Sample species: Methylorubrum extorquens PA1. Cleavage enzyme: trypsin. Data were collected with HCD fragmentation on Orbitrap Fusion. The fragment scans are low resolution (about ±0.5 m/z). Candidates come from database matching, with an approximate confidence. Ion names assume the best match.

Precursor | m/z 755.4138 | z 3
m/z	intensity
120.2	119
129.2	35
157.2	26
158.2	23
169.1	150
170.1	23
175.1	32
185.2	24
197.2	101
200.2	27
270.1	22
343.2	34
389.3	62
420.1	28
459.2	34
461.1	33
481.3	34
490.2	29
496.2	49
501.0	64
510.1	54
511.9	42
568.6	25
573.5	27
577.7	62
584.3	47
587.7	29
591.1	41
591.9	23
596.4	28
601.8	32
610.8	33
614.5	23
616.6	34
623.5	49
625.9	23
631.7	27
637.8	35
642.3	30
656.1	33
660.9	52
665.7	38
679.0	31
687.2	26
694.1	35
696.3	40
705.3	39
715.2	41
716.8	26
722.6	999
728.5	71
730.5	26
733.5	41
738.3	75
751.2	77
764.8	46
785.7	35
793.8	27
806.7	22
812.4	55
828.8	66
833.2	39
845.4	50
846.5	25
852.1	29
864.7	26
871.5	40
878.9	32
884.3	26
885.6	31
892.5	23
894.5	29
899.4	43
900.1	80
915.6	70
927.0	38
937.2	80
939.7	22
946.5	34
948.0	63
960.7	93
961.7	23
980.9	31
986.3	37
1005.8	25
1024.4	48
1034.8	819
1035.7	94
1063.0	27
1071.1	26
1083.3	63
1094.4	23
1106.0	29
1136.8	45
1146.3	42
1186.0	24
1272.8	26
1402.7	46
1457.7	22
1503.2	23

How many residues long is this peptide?
A total of 24 residues.

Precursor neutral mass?
By the relation M = (m/z − 1.00728) × 3, M is 2263.220 Da.

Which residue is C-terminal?
Arginine (R).

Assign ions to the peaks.
* 175.1 = y1
* 461.1 = y5
* 960.7 = y10
* 1272.8 = y13
* 864.7 = y18++
* 900.1 = y19++
* 1034.8 = y22++
* 722.6 = y23+++
* 197.2 = b2
* 169.1 = a2
* 961.7 = y10 iso1

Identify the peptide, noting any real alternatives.
VPPGDAAALAEALKDALSLGASAR
Probability: 99%
Lower-ranked matches: nothing close

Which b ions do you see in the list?
b2.

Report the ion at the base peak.
It is y23+++ at m/z 722.6: the last 23 residues (PPGDAAALAEALKDALSLGASAR), charge 3+.

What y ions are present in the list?
y1, y5, y10, y13, y18, y19, y22 and y23.

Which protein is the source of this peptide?
Glycosyltransferase family 4 protein (KEC54_09310, A0AAX3WNB9), residues 349 to 372 (not unique: other genes encoding it, 1).